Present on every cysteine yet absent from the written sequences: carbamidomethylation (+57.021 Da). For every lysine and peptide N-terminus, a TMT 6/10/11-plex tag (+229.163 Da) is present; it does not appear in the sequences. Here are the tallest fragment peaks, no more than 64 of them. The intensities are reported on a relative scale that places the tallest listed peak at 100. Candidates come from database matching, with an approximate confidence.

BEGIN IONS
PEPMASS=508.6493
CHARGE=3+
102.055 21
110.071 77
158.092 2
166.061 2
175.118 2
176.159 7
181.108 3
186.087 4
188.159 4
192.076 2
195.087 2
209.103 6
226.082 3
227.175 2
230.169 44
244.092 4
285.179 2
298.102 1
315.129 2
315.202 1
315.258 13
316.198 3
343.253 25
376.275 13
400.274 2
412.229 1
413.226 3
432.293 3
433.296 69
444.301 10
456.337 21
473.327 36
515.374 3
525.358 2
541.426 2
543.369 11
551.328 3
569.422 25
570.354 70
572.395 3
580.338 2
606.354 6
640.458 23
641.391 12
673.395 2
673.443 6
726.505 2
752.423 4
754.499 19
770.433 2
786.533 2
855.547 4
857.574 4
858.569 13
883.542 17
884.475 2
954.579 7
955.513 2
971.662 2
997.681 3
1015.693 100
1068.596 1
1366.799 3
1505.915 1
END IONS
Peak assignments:
102.055 immonium E
110.071 immonium H
158.092 internal-AN-CO
181.108 internal-AH-CO
186.087 internal-AN
195.087 internal-HG
209.103 internal-AH
226.082 internal-NE-H2O
227.175 internal-LL
230.169 tag ion
244.092 internal-NE
315.129 internal-ANE
315.258 a1
343.253 b1
376.275 y1
433.296 y2
456.337 b2
541.426 a3
569.422 b3
570.354 y3
640.458 b4
641.391 y4
726.505 a5
752.423 y5-H2O
754.499 b5
770.433 y5
855.547 a6
883.542 b6
884.475 y6
954.579 b7
955.513 y7
1068.596 y8
Candidate: ILLANEAHGK (0.99)
Mods: only the fixed ones | Chemical formula: C63[13C]8H120N16[15N]2O18 | Calculated monoisotopic mass: 1522.9237 Da | Mass error: +1.5 ppm | Share of listed intensity explained: 67% | Backbone bonds with an ion: 9 of 9 | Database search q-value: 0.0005 | Source protein: Pre-mRNA-processing factor 39 (NEMVEDRAFT_v1g11203, A7SSQ6) | Species: Nematostella vectensis | Precursor neutral mass: 1522.926 Da | Order taken from the database: none

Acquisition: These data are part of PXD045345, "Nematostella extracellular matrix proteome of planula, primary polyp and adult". Taxon: Nematostella vectensis. Sample details: material: decellularized mesoglea (extracellular matrix). The protease here was trypsin. Instrument | Q Exactive.